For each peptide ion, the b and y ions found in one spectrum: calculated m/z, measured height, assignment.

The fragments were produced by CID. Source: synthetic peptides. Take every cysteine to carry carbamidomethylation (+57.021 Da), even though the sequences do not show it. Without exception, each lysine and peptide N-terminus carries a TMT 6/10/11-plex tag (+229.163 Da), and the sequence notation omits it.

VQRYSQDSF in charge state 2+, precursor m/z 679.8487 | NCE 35
(329.239 2) = b_1; (432.250 1) = b_5²⁺;
(457.297 2) = b_2; (496.204 4) = y_4;
(553.793 100) = b_7²⁺; (583.236 2) = y_5;
(597.309 13) = b_8²⁺; (613.398 2) = b_3;
(902.400 1) = y_7; (1030.459 3) = y_8

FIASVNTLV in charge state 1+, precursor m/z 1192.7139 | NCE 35
(377.239 9) = b_1; (490.323 19) = b_2;
(561.360 27) = b_3; (648.392 31) = b_4;
(747.460 40) = b_5; (816.483 2) = y_8;
(861.503 48) = b_6; (962.551 73) = b_7;
(1075.635 100) = b_8

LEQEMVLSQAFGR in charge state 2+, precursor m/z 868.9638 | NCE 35
(343.254 21) = b_1; (379.209 4) = y_3;
(389.714 1) = y_7²⁺; (450.246 8) = y_4;
(472.297 38) = b_2; (504.768 1) = y_9²⁺;
(569.290 1) = y_10²⁺; (578.305 7) = y_5;
(600.355 21) = b_3; (633.319 2) = y_11²⁺;
(665.337 37) = y_6; (729.398 51) = b_4;
(778.421 31) = y_7; (860.439 100) = b_5;
(877.489 15) = y_8; (959.507 51) = b_6;
(1008.530 32) = y_9; (1072.591 43) = b_7;
(1137.572 17) = y_10; (1159.623 10) = b_8;
(1265.631 25) = y_11; (1287.682 4) = b_9;
(1358.719 8) = b_10; (1394.673 23) = y_12;
(1505.787 5) = b_11; (1562.809 10) = b_12

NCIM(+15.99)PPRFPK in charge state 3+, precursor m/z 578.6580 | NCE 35
(376.276 1) = y_1; (473.328 2) = y_2;
(504.244 1) = b_2; (557.789 100) = b_7²⁺;
(559.323 1) = y_7²⁺; (617.328 1) = b_3;
(620.397 1) = y_3; (764.363 1) = b_4

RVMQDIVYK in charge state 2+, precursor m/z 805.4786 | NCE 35
(376.276 19) = y_1; (386.271 6) = b_1;
(485.340 1) = b_2; (486.779 1) = b_6²⁺;
(536.313 3) = b_7²⁺; (539.339 26) = y_2;
(616.380 4) = b_3; (617.844 5) = b_8²⁺;
(638.407 14) = y_3; (744.439 7) = b_4;
(751.492 84) = y_4; (859.466 100) = b_5;
(866.518 7) = y_5; (972.550 9) = b_6;
(994.577 3) = y_6; (1071.618 15) = b_7;
(1125.618 5) = y_7; (1224.686 10) = y_8;
(1234.682 15) = b_8

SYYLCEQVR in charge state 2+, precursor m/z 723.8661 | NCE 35
(274.187 6) = y_2; (317.202 33) = b_1;
(402.246 48) = y_3; (480.266 42) = b_2;
(531.289 17) = y_4; (643.329 81) = b_3;
(691.319 46) = y_5; (756.413 100) = b_4;
(804.403 46) = y_6; (916.444 56) = b_5;
(967.467 65) = y_7; (1045.486 76) = b_6;
(1130.530 62) = y_8; (1173.545 58) = b_7;
(1272.613 37) = b_8

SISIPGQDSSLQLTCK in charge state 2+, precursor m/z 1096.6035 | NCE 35
(317.202 4) = b_1; (376.276 3) = y_1;
(430.286 12) = b_2; (517.318 41) = b_3;
(536.306 8) = y_2; (630.402 42) = b_4;
(637.354 12) = y_3; (727.455 1) = b_5;
(750.438 12) = y_4; (781.906 9) = y_12²⁺;
(784.477 2) = b_6; (878.497 8) = y_5;
(912.535 4) = b_7; (991.581 5) = y_6;
(1027.562 24) = b_8; (1078.613 6) = y_7;
(1114.594 1) = b_9; (1165.645 36) = y_8;
(1201.626 2) = b_10; (1280.672 8) = y_9;
(1314.710 3) = b_11; (1408.730 2) = y_10;
(1442.769 5) = b_12; (1465.752 5) = y_11;
(1555.853 4) = b_13; (1562.805 100) = y_12;
(1656.901 2) = b_14; (1675.889 4) = y_13;
(1762.921 7) = y_14; (1816.931 1) = b_15;
(1876.005 1) = y_15